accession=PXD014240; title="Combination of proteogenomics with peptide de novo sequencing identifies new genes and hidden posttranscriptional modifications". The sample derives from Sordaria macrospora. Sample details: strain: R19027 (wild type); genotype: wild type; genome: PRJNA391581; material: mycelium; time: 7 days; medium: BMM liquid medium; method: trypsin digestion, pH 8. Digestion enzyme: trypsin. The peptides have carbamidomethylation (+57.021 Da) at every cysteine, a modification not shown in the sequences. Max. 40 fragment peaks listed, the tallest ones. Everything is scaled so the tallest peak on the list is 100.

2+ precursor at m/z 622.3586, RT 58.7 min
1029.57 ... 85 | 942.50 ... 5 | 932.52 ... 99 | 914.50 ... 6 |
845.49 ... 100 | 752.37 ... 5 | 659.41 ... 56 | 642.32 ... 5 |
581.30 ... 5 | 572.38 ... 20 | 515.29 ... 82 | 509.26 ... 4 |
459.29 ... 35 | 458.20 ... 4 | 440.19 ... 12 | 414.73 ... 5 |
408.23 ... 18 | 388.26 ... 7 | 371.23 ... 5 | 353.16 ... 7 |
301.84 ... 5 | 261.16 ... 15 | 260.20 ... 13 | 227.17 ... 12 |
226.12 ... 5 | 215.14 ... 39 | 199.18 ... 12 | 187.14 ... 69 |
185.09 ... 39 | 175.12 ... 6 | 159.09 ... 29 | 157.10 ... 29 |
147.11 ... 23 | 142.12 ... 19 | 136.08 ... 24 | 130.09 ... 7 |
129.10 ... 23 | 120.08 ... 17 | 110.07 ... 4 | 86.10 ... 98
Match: ITPSWSIAQLK
Assignment confidence: 99%
PTMs: none
Elemental formula: C58H94N14O16
Intensity explained: 83%
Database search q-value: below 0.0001
Observed mass: 1242.703 Da
Residues the ladder does not order: I1-T2
Peak labels: y1+ = 147.11 | y2+ = 260.20 | y3+ = 388.26 | y4+ = 459.29 | y5+ = 572.38 | y6+ = 659.41 | y7+ = 845.49 | y8+ = 932.52 | y9+ = 1029.57 | y9++ = 515.29 | b2+ = 215.14 | y1-H2O+ = 129.10 | y1-NH3+ = 130.09 | y3-NH3+ = 371.23 | y7-NH3++ = 414.73 | a2+ = 187.14 | PS-CO internal = 157.10 | PS internal = 185.09 | PSWS internal = 458.20 | PSWSIA internal = 642.32 | immonium L/I = 86.10 | immonium W = 159.09